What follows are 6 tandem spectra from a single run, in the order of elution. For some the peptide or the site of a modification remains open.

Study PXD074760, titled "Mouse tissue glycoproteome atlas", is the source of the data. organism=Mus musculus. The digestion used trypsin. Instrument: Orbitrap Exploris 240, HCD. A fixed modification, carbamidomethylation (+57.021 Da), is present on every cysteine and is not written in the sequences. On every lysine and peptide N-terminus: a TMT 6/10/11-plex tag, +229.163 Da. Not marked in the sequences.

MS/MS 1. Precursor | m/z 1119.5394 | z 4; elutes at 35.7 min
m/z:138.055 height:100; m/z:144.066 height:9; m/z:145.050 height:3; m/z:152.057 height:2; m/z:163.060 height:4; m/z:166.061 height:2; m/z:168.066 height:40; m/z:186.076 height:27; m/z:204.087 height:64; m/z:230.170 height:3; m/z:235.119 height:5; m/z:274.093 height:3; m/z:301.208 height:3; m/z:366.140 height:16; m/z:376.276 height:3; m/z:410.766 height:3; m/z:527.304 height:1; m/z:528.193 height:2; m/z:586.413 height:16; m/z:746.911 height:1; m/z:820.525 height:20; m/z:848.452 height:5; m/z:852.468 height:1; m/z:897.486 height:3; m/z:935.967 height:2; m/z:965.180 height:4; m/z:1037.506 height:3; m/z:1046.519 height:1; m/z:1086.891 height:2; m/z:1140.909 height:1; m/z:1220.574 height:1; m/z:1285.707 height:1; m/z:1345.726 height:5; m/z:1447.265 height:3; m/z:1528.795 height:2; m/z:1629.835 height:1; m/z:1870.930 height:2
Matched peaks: [(138.055, "HexNAc fragment"), (144.066, "HexNAc fragment"), (168.066, "HexNAc-2H2O"), (186.076, "HexNAc-H2O"), (204.087, "HexNAc"), (230.170, "cleaved tag"), (235.119, "int PH"), (301.208, "b1"), (366.140, "HexHexNAc"), (376.276, "y1"), (410.766, "y5++"), (527.304, "b3"), (528.193, "Hex2HexNAc"), (586.413, "y3"), (820.525, "y5"), (852.468, "b6"), (897.486, "Y1+++"), (965.180, "Y2+++"), (1345.726, "Y1++"), (1447.265, "Y2++")]
Matches:
1) APEPVEIRENSTDPHPIK plus an N-glycan near 1988 Da; its composition is open - 90%

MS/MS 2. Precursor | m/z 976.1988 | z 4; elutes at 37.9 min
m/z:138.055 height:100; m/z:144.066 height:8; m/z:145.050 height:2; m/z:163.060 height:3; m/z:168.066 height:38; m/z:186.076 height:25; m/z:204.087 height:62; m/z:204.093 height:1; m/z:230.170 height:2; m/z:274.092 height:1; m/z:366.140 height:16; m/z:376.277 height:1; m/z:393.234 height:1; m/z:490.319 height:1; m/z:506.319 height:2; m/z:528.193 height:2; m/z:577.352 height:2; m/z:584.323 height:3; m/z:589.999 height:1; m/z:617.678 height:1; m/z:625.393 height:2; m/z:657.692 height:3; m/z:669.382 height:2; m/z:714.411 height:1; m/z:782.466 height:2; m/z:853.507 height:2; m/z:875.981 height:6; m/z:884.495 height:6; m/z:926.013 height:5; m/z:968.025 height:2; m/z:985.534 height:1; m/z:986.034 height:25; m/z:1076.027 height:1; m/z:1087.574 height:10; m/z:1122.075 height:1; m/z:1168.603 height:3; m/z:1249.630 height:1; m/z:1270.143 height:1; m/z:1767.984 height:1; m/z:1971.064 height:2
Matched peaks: [(138.055, "HexNAc fragment"), (144.066, "HexNAc fragment"), (168.066, "HexNAc-2H2O"), (186.076, "HexNAc-H2O"), (204.087, "HexNAc"), (230.170, "cleaved tag"), (366.140, "HexHexNAc"), (376.277, "y1"), (393.234, "b1"), (490.319, "y2"), (506.319, "b2"), (528.193, "Hex2HexNAc"), (577.352, "y3"), (589.999, "Y0+++"), (657.692, "Y1+++"), (669.382, "b3"), (714.411, "y4"), (782.466, "b4"), (853.507, "b5"), (884.495, "Y0++"), (986.034, "Y1++"), (1087.574, "Y2++"), (1168.603, "Y3++"), (1249.630, "Y4++"), (1767.984, "Y0"), (1971.064, "Y1")]
Matches:
1) YLYLASNHSNK carrying about 2134 Da of N-glycan of unsettled composition - 90%

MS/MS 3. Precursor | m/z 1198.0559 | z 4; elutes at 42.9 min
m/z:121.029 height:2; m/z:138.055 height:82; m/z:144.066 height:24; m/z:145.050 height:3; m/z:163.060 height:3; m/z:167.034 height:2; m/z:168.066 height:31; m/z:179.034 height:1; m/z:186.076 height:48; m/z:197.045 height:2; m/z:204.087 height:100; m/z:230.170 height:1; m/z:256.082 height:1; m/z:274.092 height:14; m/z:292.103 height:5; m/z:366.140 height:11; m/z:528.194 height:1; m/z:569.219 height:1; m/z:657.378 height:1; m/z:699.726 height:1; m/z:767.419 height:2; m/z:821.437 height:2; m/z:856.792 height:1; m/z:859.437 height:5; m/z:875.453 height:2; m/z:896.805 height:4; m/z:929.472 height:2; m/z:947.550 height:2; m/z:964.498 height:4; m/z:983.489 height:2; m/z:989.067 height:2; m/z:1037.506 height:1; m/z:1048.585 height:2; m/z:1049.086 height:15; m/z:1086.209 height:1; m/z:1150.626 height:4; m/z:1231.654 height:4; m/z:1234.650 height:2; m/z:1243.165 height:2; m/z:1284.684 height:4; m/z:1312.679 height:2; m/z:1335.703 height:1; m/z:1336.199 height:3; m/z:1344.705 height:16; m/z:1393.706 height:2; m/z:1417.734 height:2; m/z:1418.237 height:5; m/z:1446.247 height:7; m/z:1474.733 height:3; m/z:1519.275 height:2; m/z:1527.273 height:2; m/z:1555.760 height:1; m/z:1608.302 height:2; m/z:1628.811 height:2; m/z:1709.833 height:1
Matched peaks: no ion series assigned
Matches: none found

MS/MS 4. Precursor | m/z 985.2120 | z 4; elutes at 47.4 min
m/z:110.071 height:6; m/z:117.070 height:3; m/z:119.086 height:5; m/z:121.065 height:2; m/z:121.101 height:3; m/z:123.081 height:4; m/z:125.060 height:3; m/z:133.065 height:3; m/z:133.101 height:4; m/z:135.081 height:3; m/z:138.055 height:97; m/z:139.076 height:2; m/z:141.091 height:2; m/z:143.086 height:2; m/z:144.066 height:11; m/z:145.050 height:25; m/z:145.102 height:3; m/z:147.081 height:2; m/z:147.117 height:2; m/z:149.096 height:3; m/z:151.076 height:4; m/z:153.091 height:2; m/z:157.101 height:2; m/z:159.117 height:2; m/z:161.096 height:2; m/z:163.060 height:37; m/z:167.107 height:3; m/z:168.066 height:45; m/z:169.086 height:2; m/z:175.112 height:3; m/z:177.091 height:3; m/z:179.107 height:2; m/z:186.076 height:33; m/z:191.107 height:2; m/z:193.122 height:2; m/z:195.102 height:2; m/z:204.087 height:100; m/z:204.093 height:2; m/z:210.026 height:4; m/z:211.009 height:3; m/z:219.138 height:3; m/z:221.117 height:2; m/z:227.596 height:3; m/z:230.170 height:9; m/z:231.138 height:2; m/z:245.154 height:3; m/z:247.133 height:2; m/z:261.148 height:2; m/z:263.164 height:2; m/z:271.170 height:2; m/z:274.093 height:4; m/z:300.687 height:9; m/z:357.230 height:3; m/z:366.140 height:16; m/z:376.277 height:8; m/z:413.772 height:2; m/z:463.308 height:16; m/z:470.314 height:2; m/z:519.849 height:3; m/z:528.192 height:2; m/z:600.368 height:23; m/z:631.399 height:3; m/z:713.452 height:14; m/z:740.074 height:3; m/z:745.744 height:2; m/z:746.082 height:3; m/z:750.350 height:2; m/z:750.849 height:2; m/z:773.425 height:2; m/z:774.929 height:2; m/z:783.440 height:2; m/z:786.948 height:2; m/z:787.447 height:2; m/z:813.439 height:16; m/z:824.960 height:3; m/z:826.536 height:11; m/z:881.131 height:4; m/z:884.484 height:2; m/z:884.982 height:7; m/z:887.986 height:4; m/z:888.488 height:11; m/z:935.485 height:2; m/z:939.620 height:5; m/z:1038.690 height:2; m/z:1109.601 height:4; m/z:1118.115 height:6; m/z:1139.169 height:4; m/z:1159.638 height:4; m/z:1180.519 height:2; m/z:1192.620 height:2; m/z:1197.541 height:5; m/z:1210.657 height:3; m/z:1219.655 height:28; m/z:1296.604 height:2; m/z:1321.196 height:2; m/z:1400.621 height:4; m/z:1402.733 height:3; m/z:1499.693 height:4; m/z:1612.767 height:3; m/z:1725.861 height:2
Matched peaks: [(110.071, "H immonium"), (138.055, "HexNAc fragment"), (144.066, "HexNAc fragment"), (168.066, "HexNAc-2H2O"), (186.076, "HexNAc-H2O"), (204.087, "HexNAc"), (230.170, "cleaved tag"), (300.687, "y3++"), (357.230, "y4++"), (366.140, "HexHexNAc"), (376.277, "y1"), (413.772, "y5++"), (463.308, "y2"), (470.314, "y6++"), (519.849, "y7++"), (528.192, "Hex2HexNAc"), (600.368, "y3"), (713.452, "y4"), (745.744, "Y0+++"), (746.082, "Y0+++ iso1"), (813.439, "Y1+++"), (826.536, "y5"), (881.131, "Y2+++"), (939.620, "y6"), (1038.690, "y7"), (1118.115, "Y0++"), (1180.519, "b8-NH3"), (1197.541, "b8"), (1219.655, "Y1++"), (1296.604, "b9"), (1321.196, "Y2++")]
Matches:
1) FTCN(+1702.58)QTTDVIIIHSK - 90%
Precursor error: +6.1 ppm; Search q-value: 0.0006

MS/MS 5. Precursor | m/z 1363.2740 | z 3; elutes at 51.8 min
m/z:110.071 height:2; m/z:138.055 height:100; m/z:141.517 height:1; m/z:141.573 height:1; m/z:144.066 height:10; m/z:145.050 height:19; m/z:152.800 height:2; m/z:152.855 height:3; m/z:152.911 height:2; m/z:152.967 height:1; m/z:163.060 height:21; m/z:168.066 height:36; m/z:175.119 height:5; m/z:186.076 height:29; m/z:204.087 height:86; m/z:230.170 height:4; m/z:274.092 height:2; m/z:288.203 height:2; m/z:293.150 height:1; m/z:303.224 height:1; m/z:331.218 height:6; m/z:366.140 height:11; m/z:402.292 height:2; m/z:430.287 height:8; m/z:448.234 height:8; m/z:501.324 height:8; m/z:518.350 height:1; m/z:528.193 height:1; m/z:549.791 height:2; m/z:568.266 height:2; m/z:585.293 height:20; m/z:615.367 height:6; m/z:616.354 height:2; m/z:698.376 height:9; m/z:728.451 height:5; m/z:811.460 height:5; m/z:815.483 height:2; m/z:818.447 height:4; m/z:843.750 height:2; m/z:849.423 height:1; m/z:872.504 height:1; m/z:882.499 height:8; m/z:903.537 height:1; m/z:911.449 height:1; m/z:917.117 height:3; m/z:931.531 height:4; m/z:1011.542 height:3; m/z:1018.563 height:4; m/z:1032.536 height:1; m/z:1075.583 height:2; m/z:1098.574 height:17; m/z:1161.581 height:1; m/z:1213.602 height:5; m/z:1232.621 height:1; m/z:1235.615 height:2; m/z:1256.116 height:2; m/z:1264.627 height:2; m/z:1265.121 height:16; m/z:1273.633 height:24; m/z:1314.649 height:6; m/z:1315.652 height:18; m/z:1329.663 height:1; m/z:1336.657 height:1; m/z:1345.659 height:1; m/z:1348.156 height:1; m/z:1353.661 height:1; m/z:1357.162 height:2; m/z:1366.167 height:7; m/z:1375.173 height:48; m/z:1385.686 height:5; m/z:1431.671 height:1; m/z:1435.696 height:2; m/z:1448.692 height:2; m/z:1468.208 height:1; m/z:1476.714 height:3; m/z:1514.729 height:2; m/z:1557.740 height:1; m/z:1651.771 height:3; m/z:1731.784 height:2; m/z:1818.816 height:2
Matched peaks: [(110.071, "H immonium"), (138.055, "HexNAc fragment"), (144.066, "HexNAc fragment"), (168.066, "HexNAc-2H2O"), (175.119, "y1"), (186.076, "HexNAc-H2O"), (204.087, "HexNAc"), (230.170, "cleaved tag"), (288.203, "y2"), (293.150, "y4++"), (303.224, "a1"), (331.218, "b1"), (366.140, "HexHexNAc"), (402.292, "a2"), (430.287, "b2"), (448.234, "y3"), (501.324, "b3"), (528.193, "Hex2HexNAc"), (549.791, "y9++"), (568.266, "y4-NH3"), (585.293, "y4"), (615.367, "b4"), (698.376, "y5"), (728.451, "b5"), (811.460, "y6"), (815.483, "b6"), (849.423, "Y0+++"), (872.504, "b7"), (882.499, "y7"), (917.117, "Y1+++"), (1011.542, "y8"), (1032.536, "b8"), (1098.574, "y9"), (1161.581, "b9"), (1213.602, "y10"), (1232.621, "b10"), (1273.633, "Y0++"), (1314.649, "y11"), (1315.652, "b11-H2O"), (1375.173, "Y1++"), (1385.686, "y12"), (1431.671, "b12-NH3"), (1448.692, "b12"), (1476.714, "Y2++"), (1514.729, "y13"), (1557.740, "Y3++"), (1731.784, "y15"), (1818.816, "y16")]
Matches:
1) TVAN(+1540.53)LSGCEATDSEALIHCLR as its M+1 isotope - 90%
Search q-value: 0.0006

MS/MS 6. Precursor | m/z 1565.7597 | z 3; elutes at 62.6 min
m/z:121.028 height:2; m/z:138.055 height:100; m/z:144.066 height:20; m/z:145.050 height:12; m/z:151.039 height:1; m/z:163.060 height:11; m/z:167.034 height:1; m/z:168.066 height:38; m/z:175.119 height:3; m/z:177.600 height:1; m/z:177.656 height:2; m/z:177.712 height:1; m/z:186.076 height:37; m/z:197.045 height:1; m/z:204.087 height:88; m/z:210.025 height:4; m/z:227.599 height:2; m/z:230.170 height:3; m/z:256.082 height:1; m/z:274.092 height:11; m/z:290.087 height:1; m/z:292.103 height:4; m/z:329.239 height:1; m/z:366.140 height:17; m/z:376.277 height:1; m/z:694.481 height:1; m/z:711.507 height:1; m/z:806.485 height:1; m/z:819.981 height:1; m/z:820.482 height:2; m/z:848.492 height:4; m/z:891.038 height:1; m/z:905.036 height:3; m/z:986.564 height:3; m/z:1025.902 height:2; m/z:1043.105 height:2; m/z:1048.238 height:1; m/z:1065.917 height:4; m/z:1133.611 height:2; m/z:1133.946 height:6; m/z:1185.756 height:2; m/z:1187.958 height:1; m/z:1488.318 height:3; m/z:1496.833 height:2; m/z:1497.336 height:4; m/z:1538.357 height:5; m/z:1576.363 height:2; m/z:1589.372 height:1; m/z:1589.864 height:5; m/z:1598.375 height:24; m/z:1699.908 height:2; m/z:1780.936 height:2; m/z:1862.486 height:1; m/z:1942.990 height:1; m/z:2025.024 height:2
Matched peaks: [(138.055, "HexNAc fragment"), (144.066, "HexNAc fragment"), (168.066, "HexNAc-2H2O"), (175.119, "y1"), (186.076, "HexNAc-H2O"), (204.087, "HexNAc"), (230.170, "cleaved tag"), (329.239, "b1"), (366.140, "HexHexNAc"), (694.481, "b4-NH3"), (711.507, "b4"), (819.981, "b12++"), (820.482, "b12++ iso1"), (848.492, "b13++"), (905.036, "b14++"), (986.564, "b15++"), (1043.105, "b16++"), (1065.917, "Y1+++"), (1133.611, "Y2+++"), (1133.946, "Y2+++ iso1"), (1185.756, "b8"), (1496.833, "Y0++"), (1497.336, "Y0++ iso1"), (1598.375, "Y1++"), (1699.908, "Y2++"), (1780.936, "Y3++"), (1942.990, "Y5++")]
Matches:
1) VILRPYLTPNNQGLYIFQGNSTVR, glycosylated (about 1703 Da of glycan, composition uncertain) - 90%